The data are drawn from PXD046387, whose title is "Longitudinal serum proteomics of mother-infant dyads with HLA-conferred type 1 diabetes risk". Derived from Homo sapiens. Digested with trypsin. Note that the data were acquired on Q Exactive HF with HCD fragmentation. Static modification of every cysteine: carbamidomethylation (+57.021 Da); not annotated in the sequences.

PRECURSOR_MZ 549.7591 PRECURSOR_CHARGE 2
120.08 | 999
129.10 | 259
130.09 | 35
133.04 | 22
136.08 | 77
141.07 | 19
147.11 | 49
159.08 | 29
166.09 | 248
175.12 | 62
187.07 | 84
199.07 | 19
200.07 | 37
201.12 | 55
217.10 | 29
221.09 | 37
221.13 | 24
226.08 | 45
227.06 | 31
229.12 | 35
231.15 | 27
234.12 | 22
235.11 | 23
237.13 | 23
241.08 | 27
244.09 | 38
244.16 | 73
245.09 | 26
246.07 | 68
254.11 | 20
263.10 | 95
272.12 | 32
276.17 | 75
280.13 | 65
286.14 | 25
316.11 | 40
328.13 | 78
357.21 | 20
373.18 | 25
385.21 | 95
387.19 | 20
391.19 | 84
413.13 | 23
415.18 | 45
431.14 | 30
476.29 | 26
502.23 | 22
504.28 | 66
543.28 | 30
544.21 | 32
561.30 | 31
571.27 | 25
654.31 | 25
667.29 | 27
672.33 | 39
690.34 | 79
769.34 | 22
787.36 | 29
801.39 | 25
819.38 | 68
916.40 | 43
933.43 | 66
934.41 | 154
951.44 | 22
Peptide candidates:
* FKDLGEENF (0.99)
Modifications: none
Formula: C50H71N11O17
Matched intensity: 63%
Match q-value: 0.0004
Protein match: Albumin (ALB, P02768)
Protein positions: 35-43
Precursor neutral mass: 1097.504 Da
Order not fixed by the main ion series: none
Peaks accounted for:
120.08 | 999 "imm(F)"
129.10 | 259 "?"
130.09 | 35 "?"
133.04 | 22 "?"
136.08 | 77 "?"
141.07 | 19 "?"
147.11 | 49 "?"
159.08 | 29 "GE-28 internal"
166.09 | 248 "y1"
175.12 | 62 "?"
187.07 | 84 "GE internal"
199.07 | 19 "?"
200.07 | 37 "?"
201.12 | 55 "DL-28 internal"
217.10 | 29 "?"
221.09 | 37 "?"
221.13 | 24 "?"
226.08 | 45 "EN-18 internal"
227.06 | 31 "?"
229.12 | 35 "DL internal"
231.15 | 27 "?"
234.12 | 22 "?"
235.11 | 23 "?"
237.13 | 23 "?"
241.08 | 27 "?"
244.09 | 38 "EN internal"
244.16 | 73 "?"
245.09 | 26 "?"
246.07 | 68 "?"
254.11 | 20 "?"
263.10 | 95 "y2-17"
272.12 | 32 "?"
276.17 | 75 "b2"
280.13 | 65 "y2"
286.14 | 25 "DLG internal"
316.11 | 40 "GEE internal"
328.13 | 78 "?"
357.21 | 20 "KDL internal"
373.18 | 25 "b3-18"
385.21 | 95 "?"
387.19 | 20 "?"
391.19 | 84 "b3"
413.13 | 23 "?"
415.18 | 45 "DLGE internal"
431.14 | 30 "?"
476.29 | 26 "a4"
502.23 | 22 "?"
504.28 | 66 "b4"
543.28 | 30 "?"
544.21 | 32 "?"
561.30 | 31 "b5"
571.27 | 25 "?"
654.31 | 25 "?"
667.29 | 27 "?"
672.33 | 39 "b6-18"
690.34 | 79 "b6"
769.34 | 22 "?"
787.36 | 29 "?"
801.39 | 25 "?"
819.38 | 68 "b7"
916.40 | 43 "b8-17"
933.43 | 66 "b8"
934.41 | 154 "y8-17"
951.44 | 22 "y8"